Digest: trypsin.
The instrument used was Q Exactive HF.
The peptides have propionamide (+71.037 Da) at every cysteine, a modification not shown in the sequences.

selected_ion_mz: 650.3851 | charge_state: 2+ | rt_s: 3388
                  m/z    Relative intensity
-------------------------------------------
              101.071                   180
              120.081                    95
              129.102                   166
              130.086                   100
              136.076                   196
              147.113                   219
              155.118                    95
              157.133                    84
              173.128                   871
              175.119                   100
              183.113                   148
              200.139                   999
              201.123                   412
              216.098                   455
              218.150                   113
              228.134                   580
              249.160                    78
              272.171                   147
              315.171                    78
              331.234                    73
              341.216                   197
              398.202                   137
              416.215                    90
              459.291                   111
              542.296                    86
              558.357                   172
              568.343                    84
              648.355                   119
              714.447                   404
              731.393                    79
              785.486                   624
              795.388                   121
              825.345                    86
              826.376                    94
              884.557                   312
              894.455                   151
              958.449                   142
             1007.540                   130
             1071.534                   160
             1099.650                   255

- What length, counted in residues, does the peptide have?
  Its length is 13 residues.

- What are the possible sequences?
  TVSQVAGVVQLAK
Assignment confidence: very high, 99%

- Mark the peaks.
  101.071,imm. Q
129.102,y1-H2O
130.086,y1-NH3
147.113,y1
173.128,a2
183.113,b2-H2O
200.139,y2-H2O
201.123,b2
216.098,internal-SQ
218.150,y2
331.234,y3
398.202,b4-H2O
416.215,b4
459.291,y4
558.357,y5
714.447,y7
785.486,y8
884.557,y9
1099.650,y11
Likely interfering peptide: NILYM[+15.9949]ASETIK, charge 2, m/z 649.84; its peaks: b2 228.134, b3 341.216, y6 648.355, y7 795.388, y8 958.449, y9 1071.534